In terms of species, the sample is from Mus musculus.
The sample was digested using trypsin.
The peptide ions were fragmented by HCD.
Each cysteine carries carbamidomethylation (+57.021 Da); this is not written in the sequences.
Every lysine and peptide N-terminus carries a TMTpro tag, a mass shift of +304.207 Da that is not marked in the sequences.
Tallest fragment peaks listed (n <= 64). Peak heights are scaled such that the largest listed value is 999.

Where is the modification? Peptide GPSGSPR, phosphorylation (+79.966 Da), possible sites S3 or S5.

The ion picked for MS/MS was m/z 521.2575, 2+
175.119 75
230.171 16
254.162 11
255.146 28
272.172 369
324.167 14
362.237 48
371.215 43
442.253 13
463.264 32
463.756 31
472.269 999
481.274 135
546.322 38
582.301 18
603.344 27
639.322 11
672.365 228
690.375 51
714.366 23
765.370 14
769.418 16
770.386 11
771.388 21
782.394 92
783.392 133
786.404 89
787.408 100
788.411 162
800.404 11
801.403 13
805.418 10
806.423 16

With the modification at S5, the peptide reads GPSGS(+79.97)PR. Fits S5, not S3: b3 at 546.322 and b4 at 603.344.

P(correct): 99%
Fragment annotation: y1 175.119, y2-H2O 254.162, y2-NH3 255.146, y2 272.172, b1 362.237, prec-H3PO4²⁺ 472.269, b3 546.322, y6-H3PO4 582.301, b4 603.344, b5-H3PO4 672.365, b6-H3PO4 769.418